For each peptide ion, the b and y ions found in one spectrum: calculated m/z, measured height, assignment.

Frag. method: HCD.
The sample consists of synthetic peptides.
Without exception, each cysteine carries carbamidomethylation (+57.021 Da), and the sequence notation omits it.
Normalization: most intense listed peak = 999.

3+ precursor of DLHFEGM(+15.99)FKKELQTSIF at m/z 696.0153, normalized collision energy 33
166.086	999	y1
229.118	110	b2
279.170	222	y2
366.177	764	b3
423.676	40	b7 2+
513.246	153	b4
642.288	130	b5
689.827	40	b11 2+
699.310	84	b6
746.369	74	b12 2+
810.398	38	b13 2+
837.435	20	y7
846.345	61	b7
904.438	60	b15 2+
993.413	33	b8

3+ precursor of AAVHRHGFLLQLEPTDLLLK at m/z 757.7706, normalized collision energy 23
147.113	125	y1
242.150	34	b3
260.197	59	y2
379.209	40	b4
438.733	70	b8 2+
486.365	43	y4
495.275	292	b9 2+
535.310	32	b5
551.817	534	b10 2+
585.342	59	y10 2+
615.846	938	b11 2+
672.388	562	b12 2+
729.390	49	b7
736.910	999	b13 2+
799.492	567	y7
869.001	45	y15 2+
893.473	180	b16 2+
928.535	326	y8
950.015	115	b17 2+
1006.557	165	b18 2+
1015.581	54	y17 2+
1041.619	304	y9
1063.099	108	b19 2+
1102.627	68	b10
1169.678	172	y10

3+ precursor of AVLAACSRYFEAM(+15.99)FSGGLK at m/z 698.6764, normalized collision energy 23
147.113	22	y1
171.113	312	b2
284.197	254	b3
355.234	130	b4
374.240	11	y4
378.191	8	y7 2+
413.710	33	y8 2+
415.221	48	b8 2+
426.271	69	b5
461.272	29	y5
478.231	7	y9 2+
496.753	11	b9 2+
551.766	12	y10 2+
570.287	25	b10 2+
586.302	26	b6
608.340	62	y6
633.297	9	y11 2+
634.808	57	b11 2+
670.327	50	b12 2+
711.348	34	y12 2+
743.844	9	b13 2+
754.864	107	y13 2+
755.376	135	y7
826.413	92	y8
829.435	27	b8
834.879	319	y14 2+
870.398	714	y15 2+
905.916	857	y16 2+
955.455	79	y9
962.458	999	y17 2+
992.498	44	b9
1102.524	24	y10
1139.567	10	b10
1265.587	8	y11
1268.609	7	b11

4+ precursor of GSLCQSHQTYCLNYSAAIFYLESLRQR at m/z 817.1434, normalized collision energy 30
145.061	16	b2
175.119	61	y1
258.145	17	b3
303.178	17	y2
418.175	39	b4
442.251	9	y10 3+
500.219	33	b9 2+
532.796	29	y8 2+
581.751	47	b10 2+
606.330	100	y9 2+
659.395	44	y5
661.766	82	b11 2+
662.872	111	y10 2+
698.391	202	y11 2+
718.308	26	b12 2+
733.909	352	y12 2+
770.325	12	b7
775.330	28	b13 2+
777.425	999	y13 2+
856.861	57	b14 2+
858.957	733	y14 2+
878.436	35	y21 3+
898.384	74	b8
915.979	975	y15 2+
950.133	26	y23 3+
972.521	434	y16 2+
999.431	130	b9
1003.476	94	y24 3+
1041.171	13	y25 3+
1052.536	340	y17 2+
1162.495	130	b10
1184.591	56	y19 2+
1248.621	38	y20 2+
1322.525	50	b11